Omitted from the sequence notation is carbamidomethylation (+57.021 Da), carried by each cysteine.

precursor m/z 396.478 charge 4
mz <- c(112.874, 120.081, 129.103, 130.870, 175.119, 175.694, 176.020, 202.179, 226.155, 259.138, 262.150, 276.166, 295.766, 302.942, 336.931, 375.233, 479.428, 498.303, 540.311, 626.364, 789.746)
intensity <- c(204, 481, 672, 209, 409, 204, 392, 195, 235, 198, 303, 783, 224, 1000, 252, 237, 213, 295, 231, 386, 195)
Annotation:
175.119 y1+ +R
276.166 y2+ +T
375.233 y3+ +V
498.303 b4+
626.364 b5+ +Q
540.311 b9++
259.138 y2-NH3+
Matches:
1. LRLDQPKLDEVTR - firm
PTMs: none; Calculated monoisotopic mass: 1581.8839 Da; Bonds covered: 6 of 12; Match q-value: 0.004; Observed mass: 1581.883 Da; Order not shown by the fragments: L1-D4, P6-D9

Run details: The sample comes from Homo sapiens. Conditions of this sample: strain: HEK293; material: cells; extract: FLAG immunoprecipitation. The digest was prepared with trypsin. Which instrument and fragmentation? Q Exactive HF and HCD.